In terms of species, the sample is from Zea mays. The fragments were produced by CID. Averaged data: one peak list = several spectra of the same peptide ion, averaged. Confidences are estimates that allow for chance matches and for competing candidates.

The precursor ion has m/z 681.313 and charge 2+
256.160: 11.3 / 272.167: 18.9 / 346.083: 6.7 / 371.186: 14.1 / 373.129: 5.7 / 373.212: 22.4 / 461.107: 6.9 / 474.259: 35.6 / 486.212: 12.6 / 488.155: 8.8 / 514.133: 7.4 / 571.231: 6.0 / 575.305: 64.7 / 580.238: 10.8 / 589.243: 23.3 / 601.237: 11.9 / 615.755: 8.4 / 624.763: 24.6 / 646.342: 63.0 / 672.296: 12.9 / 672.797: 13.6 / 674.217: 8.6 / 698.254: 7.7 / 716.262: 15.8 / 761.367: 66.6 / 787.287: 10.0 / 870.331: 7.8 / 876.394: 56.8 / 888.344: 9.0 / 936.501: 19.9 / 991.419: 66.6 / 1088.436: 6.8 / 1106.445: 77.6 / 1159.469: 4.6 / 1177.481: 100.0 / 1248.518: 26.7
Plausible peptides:
1. LAADDDDATTTPR (99%)
Molecular formula: C54H88N16O25; Calculated monoisotopic mass: 1360.6107 Da; Backbone bonds with an ion: 11 of 12
What each peak is: b3 (256.160), y2 (272.167), int(DDD) (346.083), b4 (371.186), int(AADD) (373.129), y3 (373.212), int(DDDD) (461.107), y4 (474.259), b5 (486.212), y5 (575.305), y11-H2O++ (580.238), y11++ (589.243), b6 (601.237), y12-H2O++ (615.755), y12++ (624.763), y6 (646.342), precursor-H2O++ (672.296), precursor-NH3++ (672.797), b7-H2O (698.254), b7 (716.262), y7 (761.367), b8 (787.287), b9-H2O (870.331), y8 (876.394), b9 (888.344), y9 (991.419), y10-H2O (1088.436), y10 (1106.445), y11-H2O (1159.469), y11 (1177.481), y12 (1248.518)